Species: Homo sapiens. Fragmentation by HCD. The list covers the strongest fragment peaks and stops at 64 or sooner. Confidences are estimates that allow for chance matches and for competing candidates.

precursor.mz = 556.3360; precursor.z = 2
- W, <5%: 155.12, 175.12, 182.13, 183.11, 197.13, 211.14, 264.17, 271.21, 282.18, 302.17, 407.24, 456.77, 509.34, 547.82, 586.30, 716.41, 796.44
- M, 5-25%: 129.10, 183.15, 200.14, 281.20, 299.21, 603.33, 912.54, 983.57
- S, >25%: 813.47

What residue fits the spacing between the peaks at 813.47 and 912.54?
For a gap of 99.07, the match is valine (V), with residue mass 99.07.

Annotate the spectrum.
175.12 y1; 182.13 b2-18; 183.11 b2-17; 183.15 int(PL-28); 197.13 int(VP); 200.14 b2; 211.14 int(PL); 271.21 a3; 281.20 b3-18; 299.21 b3; 302.17 y5^2; 407.24 y7^2; 456.77 y8^2; 509.34 b5; 547.82 precursor-17^2; 586.30 y5-17; 603.33 y5; 716.41 y6; 796.44 y7-17; 813.47 y7; 912.54 y8; 983.57 y9

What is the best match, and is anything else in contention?
KAVPLPMTVR - 99%

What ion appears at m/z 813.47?
The signal at m/z 813.47 corresponds to y7, namely the last 7 residues (PLPMTVR), charge 1+.

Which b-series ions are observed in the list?
b2, b3 and b5.

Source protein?
Phytanoyl-CoA hydroxylase-interacting protein (PHYHIP, Q92561), residues 64 to 73 (shared; other genes: 1).

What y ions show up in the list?
y1, y5, y6, y7, y8 and y9.